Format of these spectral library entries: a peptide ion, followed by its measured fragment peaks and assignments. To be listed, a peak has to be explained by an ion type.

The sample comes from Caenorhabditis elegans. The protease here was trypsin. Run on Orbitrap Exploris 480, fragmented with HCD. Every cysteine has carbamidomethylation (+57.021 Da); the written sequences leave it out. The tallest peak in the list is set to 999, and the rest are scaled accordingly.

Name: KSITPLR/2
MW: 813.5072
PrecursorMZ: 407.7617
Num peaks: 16
158.0914 19 y1-NH3
175.1181 110 y1
198.1229 45 b2-H2O
199.1063 37 b2-NH3
201.1231 20 internal SI
216.1333 50 b2
329.2178 21 b3
368.2273 67 y3-NH3
385.2538 135 y3
398.7542 97 prec-H2O++
399.2460 155 prec-NH3++
412.2571 16 b4-H2O
486.3008 196 y4
599.3843 332 y5
668.4058 67 y6-H2O
686.4153 999 y6
How sure: 0.99

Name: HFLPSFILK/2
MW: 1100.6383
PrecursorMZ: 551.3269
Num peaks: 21
120.0801 696 imm F
129.1017 556 y1-H2O
130.0861 297 y1-NH3
147.1118 640 y1
257.1375 538 a2
260.1943 571 y2
285.1332 999 b2
332.1582 162 internal PSF
380.2111 486 b3-H2O
398.2169 436 b3
445.2427 267 internal FLPS
558.3269 271 internal PSFIL
582.3014 122 b5
701.3746 156 a6
704.4265 641 y6
711.3519 318 b6-H2O
729.3712 687 b6
814.4533 217 a7
817.5115 691 y7
842.4535 510 b7
964.5793 444 y8
How sure: 0.99

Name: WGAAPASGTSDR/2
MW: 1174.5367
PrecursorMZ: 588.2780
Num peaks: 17
159.0907 281 imm W
175.1184 87 y1
200.1022 70 internal GAA
240.1342 32 internal AAP
244.1064 171 b2
315.1433 408 b3
358.1865 89 a4
386.1807 59 b4
395.6860 137 y8++
579.7595 164 prec-NH3++
622.2737 99 y6
693.3145 79 y7
772.3506 36 y8-H2O
790.3639 999 y8
861.3959 222 y9
932.4390 117 y10
989.4495 203 y11
How sure: 0.99

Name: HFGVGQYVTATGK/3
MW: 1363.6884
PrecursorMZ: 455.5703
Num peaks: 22
120.0799 143 imm F
129.1015 165 y1-H2O
130.0859 49 y1-NH3
136.0750 999 imm Y
147.1124 125 y1
204.1334 147 y2
285.1347 91 b2
305.1798 201 y3
342.1596 69 b3
376.2181 124 y4
413.2265 54 a4
441.2242 180 b4
459.2534 60 y5-H2O
477.2643 424 y5
498.2455 133 b5
576.3311 217 y6
598.3085 46 a6
626.2997 311 b6
739.3964 93 y7
761.3683 75 a7
772.3416 55 b7-NH3
789.3570 160 b7
How sure: 0.99

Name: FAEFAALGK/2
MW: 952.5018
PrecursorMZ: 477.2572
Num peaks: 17
120.0801 999 imm F
129.1019 77 y1-H2O
130.0854 38 y1-NH3
147.1118 80 y1
191.1166 397 a2
204.1329 142 y2
219.1115 288 b2
290.1461 52 internal FAA
317.2164 95 y3
330.1411 49 b3-H2O
348.1544 72 b3
388.2535 78 y4
419.1909 72 internal AEFA
459.2906 106 y5
606.3623 182 y6
735.3976 256 y7
806.4364 154 y8
How sure: 0.99

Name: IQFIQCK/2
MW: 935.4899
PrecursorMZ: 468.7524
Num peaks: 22
120.0803 162 imm F
129.1018 141 y1-H2O
130.0855 39 y1-NH3
147.1122 109 y1
214.1543 44 a2
225.1223 255 b2-NH3
233.1633 65 internal FI-CO
242.1485 477 b2
261.1589 49 internal FI
289.0938 41 internal QC
289.1301 46 y2-H2O
307.1421 474 y2
371.2051 39 b3-H2O
389.2168 175 b3
417.1903 222 y3-H2O
418.1726 304 y3-NH3
435.1992 274 y3
460.2357 37 prec-NH3++
548.2834 260 y4
695.3508 999 y5
806.3805 387 y6-NH3
823.4072 265 y6
How sure: 0.99